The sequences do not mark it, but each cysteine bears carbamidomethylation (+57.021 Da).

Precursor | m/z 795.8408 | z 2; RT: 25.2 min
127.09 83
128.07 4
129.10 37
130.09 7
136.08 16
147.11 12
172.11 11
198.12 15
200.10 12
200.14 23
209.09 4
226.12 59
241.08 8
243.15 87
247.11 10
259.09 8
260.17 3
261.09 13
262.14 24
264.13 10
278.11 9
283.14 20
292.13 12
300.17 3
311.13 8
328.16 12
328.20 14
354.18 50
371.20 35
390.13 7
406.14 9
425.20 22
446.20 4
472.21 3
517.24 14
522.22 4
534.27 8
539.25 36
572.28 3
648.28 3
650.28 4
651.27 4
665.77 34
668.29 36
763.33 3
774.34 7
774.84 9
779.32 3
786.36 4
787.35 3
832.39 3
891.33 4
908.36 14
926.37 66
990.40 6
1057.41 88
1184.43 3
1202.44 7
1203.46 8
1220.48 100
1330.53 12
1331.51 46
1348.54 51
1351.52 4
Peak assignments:
y1 +K: 147.11
y2 +D: 262.14
y3 +Y: 425.20
y4 +N: 539.25
y5 +E: 668.29
y7 +EE: 926.37
y8 +M: 1057.41
y9 +Y: 1220.48
y10 +Q: 1348.54
b2 +(carb)-AK: 243.15
b3 +Q: 371.20
b4 +Y: 534.27
y1-18: 129.10
y1-17: 130.09
y4-17: 522.22
y5-18: 650.28
y6-18: 779.32
y7-18: 908.36
y9-17: 1203.46
y10-18: 1330.53
y10-17: 1331.51
y10-18^2: 665.77
b2-17: 226.12
b3-17: 354.18
b4-17: 517.24
b5-17: 648.28
int EE-18: 241.08
int EE: 259.09
int ME: 261.09
int QY-28: 264.13
int NY: 278.11
int QY: 292.13
int MEE: 390.13
imm Y: 136.08
Best candidate: (carb)-AKQYMEEENYDK (confidence 98%)
Modified residues: carbamylation on the N-terminus
Chemical formula: C67H99N17O26S
Share of listed intensity explained: 76%
Bond coverage: 9 of 11
Protein: Mitochondrial import receptor subunit TOM70 (TOMM70, O94826)
Residues: 301-312
Observed mass: 1589.667 Da

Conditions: Species sampled: Homo sapiens. Digest: trypsin. Fragmentation | HCD.